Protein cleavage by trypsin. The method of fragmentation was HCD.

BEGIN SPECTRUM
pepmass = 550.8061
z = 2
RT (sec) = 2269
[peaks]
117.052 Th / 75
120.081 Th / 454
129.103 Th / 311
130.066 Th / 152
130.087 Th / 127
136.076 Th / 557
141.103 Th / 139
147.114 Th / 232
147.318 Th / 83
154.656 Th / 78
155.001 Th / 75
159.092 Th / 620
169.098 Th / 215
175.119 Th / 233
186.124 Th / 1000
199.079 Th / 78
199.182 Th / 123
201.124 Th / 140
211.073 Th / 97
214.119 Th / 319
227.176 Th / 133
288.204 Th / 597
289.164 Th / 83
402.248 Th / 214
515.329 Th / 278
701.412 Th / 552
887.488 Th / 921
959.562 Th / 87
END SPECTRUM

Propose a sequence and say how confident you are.
NVWWILNR - firm, 99%

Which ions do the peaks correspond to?
159.092: immonium W, 175.119: y_1, 186.124: a_2, 199.182: internal IL-CO, 214.119: b_2, 227.176: internal IL, 289.164: y_2, 402.248: y_3, 515.329: y_4, 701.412: y_5, 887.488: y_6

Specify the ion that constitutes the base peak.
The ion a_2 gives the peak at m/z 186.124; it corresponds to the first 2 residues (NV), charge 1+, minus CO.

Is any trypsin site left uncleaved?
No.